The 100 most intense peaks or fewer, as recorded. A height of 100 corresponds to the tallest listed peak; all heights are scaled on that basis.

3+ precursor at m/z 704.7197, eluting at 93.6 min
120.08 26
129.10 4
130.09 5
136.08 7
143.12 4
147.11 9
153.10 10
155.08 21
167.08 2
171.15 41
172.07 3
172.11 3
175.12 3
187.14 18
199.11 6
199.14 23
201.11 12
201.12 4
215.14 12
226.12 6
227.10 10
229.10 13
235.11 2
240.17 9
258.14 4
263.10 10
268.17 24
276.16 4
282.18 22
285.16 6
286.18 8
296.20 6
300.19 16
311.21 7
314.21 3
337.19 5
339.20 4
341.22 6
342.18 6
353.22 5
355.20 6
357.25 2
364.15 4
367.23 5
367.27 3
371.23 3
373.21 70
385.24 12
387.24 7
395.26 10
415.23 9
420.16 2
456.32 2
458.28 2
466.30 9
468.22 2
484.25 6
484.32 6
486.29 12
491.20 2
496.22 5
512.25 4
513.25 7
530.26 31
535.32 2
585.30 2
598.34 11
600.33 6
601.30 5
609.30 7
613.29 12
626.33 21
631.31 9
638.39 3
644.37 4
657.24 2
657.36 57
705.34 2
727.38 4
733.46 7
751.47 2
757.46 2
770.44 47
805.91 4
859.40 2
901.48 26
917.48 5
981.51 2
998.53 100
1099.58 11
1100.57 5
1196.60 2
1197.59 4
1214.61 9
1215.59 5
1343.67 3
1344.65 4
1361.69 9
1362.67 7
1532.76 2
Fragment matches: 147.11 (y1), 276.16 (y2), 373.21 (y3), 486.29 (y4), 600.33 (y5), 657.36 (y6), 770.44 (y7), 901.48 (y8), 998.53 (y9), 1099.58 (y10), 1214.61 (y11), 199.14 (b2), 300.19 (b3), 638.39 (b7), 751.47 (b8), 129.10 (y1-H2O), 130.09 (y1-NH3), 258.14 (y2-H2O), 355.20 (y3-H2O), 981.51 (y9-NH3), 1196.60 (y11-H2O), 1197.59 (y11-NH3), 1343.67 (y12-H2O), 1344.65 (y12-NH3), 282.18 (b3-H2O), 395.26 (b4-H2O), 466.30 (b5-H2O), 733.46 (b8-H2O), 171.15 (a2), 155.08 (internal-PG), 172.07 (internal-GN), 187.14 (internal-TI-CO), 199.11 (internal-TP), 201.11 (internal-PM-CO), 201.12 (internal-VT), 215.14 (internal-TI), 226.12 (internal-APG), 227.10 (internal-PE), 229.10 (internal-PM), 235.11 (internal-FD-CO), 263.10 (internal-FD), 268.17 (internal-PGI), 285.16 (internal-LGN), 286.18 (internal-TIA), 296.20 (internal-VTI-H2O), 314.21 (internal-VTI), 339.20 (internal-IAPG), 342.18 (internal-PML), 364.15 (internal-FDT), 415.23 (internal-PGIF), 513.25 (internal-PMLGN), 530.26 (internal-PGIFD), 626.33 (internal-PMLGNL), 631.31 (internal-PGIFDT), 120.08 (immonium F)
Interpretation: VVTIAPGIFDTPMLGNLPEK
Estimated confidence: 99%
Molecular formula: C97H158N22O28S
Error: +1.7 ppm
Share of listed intensity explained: 79%
Protein match: 3-hydroxyacyl-CoA dehydrogenase type-2 (725274, A0A7M7G1R7)
Measured neutral mass: 2111.137 Da
Order taken from the database: I4-G7

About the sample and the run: Source organism: Apis mellifera. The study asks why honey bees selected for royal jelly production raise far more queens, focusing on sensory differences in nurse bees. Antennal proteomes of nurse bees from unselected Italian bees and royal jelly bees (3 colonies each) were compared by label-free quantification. The peptides result from digestion with trypsin. Acquisition instrument: Q Exactive.